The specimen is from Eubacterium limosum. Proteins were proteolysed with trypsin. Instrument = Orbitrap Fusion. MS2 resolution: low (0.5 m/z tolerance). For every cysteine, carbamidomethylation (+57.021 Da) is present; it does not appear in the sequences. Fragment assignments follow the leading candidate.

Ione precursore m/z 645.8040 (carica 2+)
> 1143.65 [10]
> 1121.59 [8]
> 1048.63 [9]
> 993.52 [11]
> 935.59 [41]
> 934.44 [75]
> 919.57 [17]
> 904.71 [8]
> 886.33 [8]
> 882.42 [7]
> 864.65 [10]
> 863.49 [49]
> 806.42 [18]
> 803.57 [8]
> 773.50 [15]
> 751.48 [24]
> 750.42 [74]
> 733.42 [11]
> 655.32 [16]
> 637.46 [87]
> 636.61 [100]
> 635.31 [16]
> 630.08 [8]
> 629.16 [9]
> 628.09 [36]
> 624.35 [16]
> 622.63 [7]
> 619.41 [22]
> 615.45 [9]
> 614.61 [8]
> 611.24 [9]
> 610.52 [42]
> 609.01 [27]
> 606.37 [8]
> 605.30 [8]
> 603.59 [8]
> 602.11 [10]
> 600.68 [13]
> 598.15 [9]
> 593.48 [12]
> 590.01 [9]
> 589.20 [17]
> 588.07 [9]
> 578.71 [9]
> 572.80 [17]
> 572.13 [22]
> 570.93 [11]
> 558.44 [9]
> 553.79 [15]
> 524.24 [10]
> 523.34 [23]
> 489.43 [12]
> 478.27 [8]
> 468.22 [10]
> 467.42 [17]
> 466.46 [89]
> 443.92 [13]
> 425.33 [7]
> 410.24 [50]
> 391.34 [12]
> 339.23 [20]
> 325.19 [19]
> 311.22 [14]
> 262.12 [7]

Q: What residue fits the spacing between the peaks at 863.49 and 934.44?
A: That is a gap of 70.95, so it matches alanine (A) (residue mass 71.04).

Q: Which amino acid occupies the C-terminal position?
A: K = lysine.

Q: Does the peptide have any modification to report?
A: No modifications to list.

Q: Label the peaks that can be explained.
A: 934.44 -> y8, 750.42 -> y6, 410.24 -> b4-18, 863.49 -> y7, 935.59 -> y8 M+1, 523.34 -> b5-18, 339.23 -> b3-18, 655.32 -> b6, 391.34 -> y3, 524.24 -> b5-18 M+1, 864.65 -> y7 M+1, 1143.65 -> y10-18, 882.42 -> b8-18, 262.12 -> y2

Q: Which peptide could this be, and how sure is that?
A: ENIALNNMEDK
Assignment confidence: 0.99
Competing matches: none close

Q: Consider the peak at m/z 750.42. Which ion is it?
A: Assignment for m/z 750.42: y6, i.e. the last 6 residues (NNMEDK), charge 1+.

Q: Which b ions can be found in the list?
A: b6.

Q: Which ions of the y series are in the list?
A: y2, y3, y6, y7 and y8.

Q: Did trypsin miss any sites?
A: None were missed.